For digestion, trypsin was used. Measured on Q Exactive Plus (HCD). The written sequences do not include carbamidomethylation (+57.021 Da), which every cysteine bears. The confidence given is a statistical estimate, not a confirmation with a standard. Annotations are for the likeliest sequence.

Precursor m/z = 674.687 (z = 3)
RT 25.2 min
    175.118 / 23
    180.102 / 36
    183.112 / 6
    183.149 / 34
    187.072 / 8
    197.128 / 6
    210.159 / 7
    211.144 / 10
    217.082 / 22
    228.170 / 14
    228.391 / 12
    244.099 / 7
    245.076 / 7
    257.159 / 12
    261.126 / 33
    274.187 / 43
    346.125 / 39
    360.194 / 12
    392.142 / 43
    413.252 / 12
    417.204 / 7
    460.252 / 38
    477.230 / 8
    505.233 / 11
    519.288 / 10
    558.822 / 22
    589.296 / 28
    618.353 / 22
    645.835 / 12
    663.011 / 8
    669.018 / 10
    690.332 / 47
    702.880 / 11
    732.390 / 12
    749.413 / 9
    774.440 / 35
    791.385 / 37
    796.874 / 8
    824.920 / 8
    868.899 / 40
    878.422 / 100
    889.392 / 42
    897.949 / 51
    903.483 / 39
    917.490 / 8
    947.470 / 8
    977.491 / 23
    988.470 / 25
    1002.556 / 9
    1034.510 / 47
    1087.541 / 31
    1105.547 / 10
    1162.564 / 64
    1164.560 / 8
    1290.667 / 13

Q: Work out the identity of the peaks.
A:
y1 +R: 175.118
y2 +V: 274.187
y4 +GE: 460.252
y5 +E: 589.296
y6 +T: 690.332
y7 +T: 791.385
y8 +S: 878.422
y9 +V: 977.491
y10 +G: 1034.510
y11 +A: 1105.547
y12 +G: 1162.564
y13 +K: 1290.667
y13(2+): 645.835
y17(2+): 897.949
y18(2+) +V: 947.470
b2 +KV: 228.170
b6: 732.390
y2-NH3: 257.159
y11-H2O: 1087.541
b2-H2O: 210.159
b2-NH3: 211.144
parent-NH3(3+): 669.018
internal EG: 187.072
internal ED-CO: 217.082
internal ED: 245.076
internal FED: 392.142

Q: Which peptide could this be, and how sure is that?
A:
1. KVFEDLKGAGVSTTEGEVR (confidence 99%)

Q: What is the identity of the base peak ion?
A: The identity of the m/z 878.422 peak is y8: the last 8 residues (STTEGEVR), charge 1+.